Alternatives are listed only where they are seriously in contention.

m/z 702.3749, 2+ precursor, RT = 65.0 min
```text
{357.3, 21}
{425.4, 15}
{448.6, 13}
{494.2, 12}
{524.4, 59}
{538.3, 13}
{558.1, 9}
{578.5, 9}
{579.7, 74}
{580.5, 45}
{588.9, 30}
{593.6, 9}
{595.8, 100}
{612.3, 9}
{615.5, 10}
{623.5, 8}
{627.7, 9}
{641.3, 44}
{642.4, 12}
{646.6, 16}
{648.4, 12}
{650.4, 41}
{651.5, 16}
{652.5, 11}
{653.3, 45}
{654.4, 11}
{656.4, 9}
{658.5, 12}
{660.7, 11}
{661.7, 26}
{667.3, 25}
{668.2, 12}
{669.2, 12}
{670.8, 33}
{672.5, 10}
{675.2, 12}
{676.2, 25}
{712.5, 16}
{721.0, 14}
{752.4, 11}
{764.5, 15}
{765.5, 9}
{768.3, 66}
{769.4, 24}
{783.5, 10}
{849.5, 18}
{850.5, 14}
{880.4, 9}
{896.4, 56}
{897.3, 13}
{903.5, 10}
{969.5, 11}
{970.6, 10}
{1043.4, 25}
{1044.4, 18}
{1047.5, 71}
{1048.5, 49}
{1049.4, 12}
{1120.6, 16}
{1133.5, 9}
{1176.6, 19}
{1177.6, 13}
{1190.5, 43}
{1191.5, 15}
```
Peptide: NIEPTHAPFIEK[Label:13C(6)15N(2)]
How sure: secure
Other possibilities: nothing close
Modified residues: a heavy SILAC label on K12; Elemental formula: C58[13C]6H98N14[15N]2O19; Matched intensity: 27%; Cleavages seen: 6 of 11; Protein's organism: Homo sapiens; Observed mass: 1402.735 Da; Residues whose order the peaks leave open: N1-I2, P4-T5, P8-I10, E11-K12
Peak identities:
- 1047.5: y9
- 524.4: y9++
- 1048.5: y9 isotope
- 641.3: y5
- 588.9: y10++
- 357.3: b3
- 1176.6: y10
- 849.5: y7
- 712.5: y6
- 1120.6: b10
- 425.4: y7++
- 538.3: b5-NH3
- 1177.6: y10 isotope
- 642.4: y5 isotope

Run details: The origin of the sample is Homo sapiens. Sample details: strain: RPE-1; material: cell lysate; extract: GFP nanotrap immunoprecipitation; silac channels: GFP (light), GFP-SNX3 (medium), GFP-SNX12 (heavy). The digestion used trypsin. Peptides were fragmented with CID and the spectra were recorded on LTQ Orbitrap Velos. MS2 resolution: low (0.5 m/z tolerance).